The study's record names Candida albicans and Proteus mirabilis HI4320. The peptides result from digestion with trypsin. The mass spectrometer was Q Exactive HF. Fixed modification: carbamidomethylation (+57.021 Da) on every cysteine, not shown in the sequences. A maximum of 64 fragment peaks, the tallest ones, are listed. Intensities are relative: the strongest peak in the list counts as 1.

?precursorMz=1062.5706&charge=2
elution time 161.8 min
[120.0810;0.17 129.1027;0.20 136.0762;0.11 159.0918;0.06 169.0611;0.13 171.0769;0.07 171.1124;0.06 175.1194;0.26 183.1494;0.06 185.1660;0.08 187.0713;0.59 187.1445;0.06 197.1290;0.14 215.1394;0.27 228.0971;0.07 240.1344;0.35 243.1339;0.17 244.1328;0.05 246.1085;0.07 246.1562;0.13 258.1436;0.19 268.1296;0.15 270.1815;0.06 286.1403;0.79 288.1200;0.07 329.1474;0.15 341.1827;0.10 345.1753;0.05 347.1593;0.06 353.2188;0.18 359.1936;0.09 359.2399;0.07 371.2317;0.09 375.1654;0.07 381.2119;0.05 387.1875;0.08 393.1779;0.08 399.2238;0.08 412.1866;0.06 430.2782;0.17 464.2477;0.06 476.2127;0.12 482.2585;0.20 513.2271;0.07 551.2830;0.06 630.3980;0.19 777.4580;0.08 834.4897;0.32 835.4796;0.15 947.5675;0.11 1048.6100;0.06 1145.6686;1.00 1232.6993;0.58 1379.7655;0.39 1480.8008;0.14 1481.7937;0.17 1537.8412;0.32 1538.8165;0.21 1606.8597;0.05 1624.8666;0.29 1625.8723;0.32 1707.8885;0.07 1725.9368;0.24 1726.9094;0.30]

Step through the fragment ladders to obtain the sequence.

Precursor m/z = 1062.5706, charge = 2+, neutral mass = 2123.127 Da.

From a start of water plus a proton (19.018), the y ions read from the C-terminal end:
y1 175.1194: +156.1016 = R
y2 246.1562: +71.0368 = A
y3 359.2399: +113.0837 = L/I
y4 430.2782: +71.0383 = A
y6 630.3980: +200.1198 = a gap that fits L/I + S, or T + V (order open)
y7 777.4580: +147.0600 = F
y8 834.4897: +57.0317 = G
y9 947.5675: +113.0778 = L/I
y10 1048.6100: +101.0425 = T
y11 1145.6686: +97.0586 = P
y12 1232.6993: +87.0307 = S
y13 1379.7655: +147.0662 = F
y14 1480.8008: +101.0353 = T
y15 1537.8412: +57.0404 = G
y16 1624.8666: +87.0254 = S
From the last y ion up to MH+: 499.27 = residues not identified by this step

In the b series, reading runs from the N-terminus and begins at a proton (1.007):
b 187.0713: +186.0640 = a gap that fits W, or A + D, or E + G (order open)
b 286.1403: +99.0690 = V
b 399.2238: +113.0835 = L/I

Across the two ladders, b 399.2238 to the complement of y 1624.8666: 101.05 = T

Combined: {186.0640}VLTSGTFSPTLGF{200.1198}ALAR. These steps give only the mass of each gap. Each L may be isoleucine.

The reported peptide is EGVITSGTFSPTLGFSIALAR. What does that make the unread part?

EG accounts for the 186.0640 gap (calc. 186.064).
SI accounts for the 200.1198 gap (calc. 200.116).
Total: 2123.126 Da calculated, 2123.127 Da from the precursor.

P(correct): 0.99
Fragment annotation:
  175.1194 y1
  246.1562 y2
  359.2399 y3
  430.2782 y4
  630.3980 y6
  777.4580 y7
  834.4897 y8
  947.5675 y9
  1048.6100 y10
  1145.6686 y11
  1232.6993 y12
  1379.7655 y13
  1480.8008 y14
  1537.8412 y15
  1624.8666 y16
  1725.9368 y17
  187.0713 b2
  286.1403 b3
  399.2238 b4
  1606.8597 y16-H2O
  1707.8885 y17-H2O
  169.0611 b2-H2O
  268.1296 b3-H2O
  381.2119 b4-H2O
  482.2585 b5-H2O
  258.1436 a3
  371.2317 a4
  171.1124 internal LG
  187.1445 internal IT-CO
  197.1290 internal IT-H2O
  215.1394 internal IT
  228.0971 internal TSG-H2O
  246.1085 internal TSG
  270.1815 internal GVI
  359.1936 internal ITSG
  393.1779 internal SGTF
  120.0810 immonium F
  1481.7937 y14 13C
  1625.8723 y16 13C